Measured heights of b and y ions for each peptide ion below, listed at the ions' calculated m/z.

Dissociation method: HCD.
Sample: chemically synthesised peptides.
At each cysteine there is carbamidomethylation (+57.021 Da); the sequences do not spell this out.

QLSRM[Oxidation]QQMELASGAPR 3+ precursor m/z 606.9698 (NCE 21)
242.150 7 b2
272.172 9 y2
279.653 3 y6++
336.195 11 y7++
343.209 5 y3
380.692 3 b6++
400.230 52 y4
444.721 21 b7++
466.237 3 y9++
487.262 95 y5
510.242 17 b8++
558.299 100 y6
574.763 78 b9++
631.305 63 b10++
666.824 40 b11++
667.813 14 y12++
671.383 57 y7
710.340 22 b12++
760.377 4 b6
774.369 4 b14++
789.380 39 y14++
800.426 31 y8
888.436 3 b7
931.467 19 y9
1148.519 4 b9

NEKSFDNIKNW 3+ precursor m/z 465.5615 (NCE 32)
205.097 39 y1
244.093 17 b2
319.140 48 y2
372.188 8 b3
447.235 100 y3
459.220 13 b4
560.319 22 y4
576.296 5 y9++
595.794 4 b10++
606.288 8 b5
674.362 15 y5
721.315 25 b6
789.389 7 y6
835.358 17 b7
948.442 9 b8
1023.489 4 y8

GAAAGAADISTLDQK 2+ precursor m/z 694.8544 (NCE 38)
129.066 43 b2
147.113 10 y1
200.103 100 b3
271.140 18 b4
275.171 25 y2
328.162 16 b5
390.198 27 y3
399.199 14 b6
503.282 19 y4
604.330 16 y5
666.344 1 y14++
691.362 26 y6
804.446 11 y7
919.473 11 y8
990.510 10 y9
1061.547 4 y10
1118.569 12 y11
1189.606 3 y12

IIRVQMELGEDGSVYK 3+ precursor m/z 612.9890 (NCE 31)
147.113 12 y1
227.175 6 b2
305.705 14 b5++
310.176 22 y2
371.226 3 b6++
383.277 7 b3
409.245 3 y3
435.747 10 b7++
482.345 3 b4
484.240 3 y9++
496.277 3 y4
553.298 22 y5
610.404 35 b5
668.325 32 y6
741.444 30 b6
797.368 20 y7
805.896 11 y14++
854.389 100 y8
862.438 6 y15++
870.487 84 b7
967.473 36 y9
983.571 8 b8
1040.592 7 b9
1096.516 7 y10